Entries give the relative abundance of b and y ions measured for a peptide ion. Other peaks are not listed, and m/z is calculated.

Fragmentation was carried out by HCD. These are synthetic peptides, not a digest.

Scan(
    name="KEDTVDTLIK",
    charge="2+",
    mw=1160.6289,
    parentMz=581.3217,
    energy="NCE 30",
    peaks={
    147.11: (8234, "y1"),
    258.14: (2059, "b2"),
    260.20: (5000, "y2"),
    373.17: (2353, "b3"),
    373.28: (1176, "y3"),
    395.18: (588, "b7^2"),
    474.33: (5879, "y4"),
    589.36: (2353, "y5"),
    688.31: (3528, "b6"),
    688.42: (1764, "y6"),
    789.36: (2353, "b7"),
    789.47: (2940, "y7"),
    902.45: (7057, "b8"),
    904.50: (8823, "y8"),
    1015.53: (4411, "b9"),
    1033.54: (10000, "y9")
}
)

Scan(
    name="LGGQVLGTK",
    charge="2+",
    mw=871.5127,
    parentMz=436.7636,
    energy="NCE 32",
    peaks={
    147.11: (1200, "y1"),
    171.11: (2300, "b2"),
    228.13: (500, "b3"),
    248.16: (700, "y2"),
    305.18: (3601, "y3"),
    356.19: (600, "b4"),
    418.27: (3201, "y4"),
    455.26: (700, "b5"),
    517.33: (2100, "y5"),
    645.39: (300, "y6"),
    702.41: (3000, "y7"),
    759.44: (10000, "y8")
}
)

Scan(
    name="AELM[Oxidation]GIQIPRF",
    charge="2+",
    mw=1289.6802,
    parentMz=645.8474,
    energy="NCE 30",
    peaks={
    166.09: (900, "y1"),
    201.09: (4299, "b2"),
    314.17: (3000, "b3"),
    322.19: (400, "y2"),
    419.24: (10000, "y3"),
    461.21: (1000, "b4"),
    489.27: (1400, "y8^2"),
    518.23: (900, "b5"),
    532.32: (3201, "y4"),
    545.81: (2300, "y9^2"),
    563.31: (100, "b10^2"),
    631.31: (1000, "b6"),
    660.38: (6899, "y5"),
    759.37: (700, "b7"),
    773.47: (1300, "y6"),
    830.49: (9702, "y7"),
    872.45: (500, "b8"),
    977.52: (3201, "y8"),
    1090.61: (1400, "y9")
}
)

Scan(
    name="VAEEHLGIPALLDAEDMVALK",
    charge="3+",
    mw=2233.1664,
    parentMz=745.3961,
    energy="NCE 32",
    peaks={
    147.11: (1400, "y1"),
    171.11: (600, "b2"),
    260.20: (1100, "y2"),
    300.16: (400, "b3"),
    331.23: (2900, "y3"),
    425.23: (300, "b8^2"),
    429.20: (300, "b4"),
    430.30: (1000, "y4"),
    473.75: (1400, "b9^2"),
    509.27: (2600, "b10^2"),
    561.34: (1200, "y5"),
    565.81: (900, "b11^2"),
    566.26: (800, "b5"),
    622.36: (200, "b12^2"),
    676.37: (2000, "y6"),
    679.34: (1899, "b6"),
    679.87: (200, "b13^2"),
    693.37: (700, "y13^2"),
    736.36: (3000, "b7"),
    805.41: (2800, "y7"),
    849.45: (10000, "b8"),
    876.45: (3899, "y8"),
    946.50: (200, "b9"),
    991.48: (7598, "y9"),
    1017.54: (6201, "b10"),
    1032.54: (100, "y19^2"),
    1104.56: (3000, "y10"),
    1130.62: (2900, "b11"),
    1217.64: (500, "y11"),
    1243.70: (200, "b12"),
    1288.68: (200, "y12"),
    1385.73: (200, "y13")
}
)

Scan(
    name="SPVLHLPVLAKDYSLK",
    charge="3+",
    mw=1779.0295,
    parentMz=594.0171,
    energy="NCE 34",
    peaks={
    147.11: (4800, "y1"),
    185.09: (4700, "b2"),
    260.20: (1400, "y2"),
    267.66: (200, "b5^2"),
    284.16: (5298, "b3"),
    324.20: (600, "b6^2"),
    347.23: (1100, "y3"),
    372.72: (1899, "b7^2"),
    377.21: (1100, "y6^2"),
    397.24: (1600, "b4"),
    412.73: (1200, "y7^2"),
    422.26: (800, "b8^2"),
    469.27: (1200, "y8^2"),
    478.80: (200, "b9^2"),
    510.29: (3201, "y4"),
    518.81: (600, "y9^2"),
    534.30: (3101, "b5"),
    567.33: (3501, "y10^2"),
    623.87: (1801, "y11^2"),
    625.32: (4099, "y5"),
    635.88: (600, "b12^2"),
    647.39: (7202, "b6"),
    692.40: (2300, "y12^2"),
    744.44: (600, "b7"),
    748.95: (1700, "y13^2"),
    753.41: (3501, "y6"),
    760.93: (100, "b14^2"),
    798.48: (900, "y14^2"),
    817.47: (400, "b15^2"),
    824.45: (5698, "y7"),
    843.51: (2800, "b8"),
    847.01: (300, "y15^2"),
    937.54: (3999, "y8"),
    956.59: (800, "b9"),
    1027.63: (700, "b10"),
    1036.60: (1000, "y9"),
    1133.66: (10000, "y10"),
    1246.74: (1100, "y11")
}
)

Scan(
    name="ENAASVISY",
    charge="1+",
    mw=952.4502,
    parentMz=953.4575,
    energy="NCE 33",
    peaks={
    182.08: (10000, "y1"),
    244.09: (5601, "b2"),
    269.11: (2700, "y2"),
    572.27: (2600, "b6"),
    685.35: (1300, "b7"),
    772.38: (900, "b8")
}
)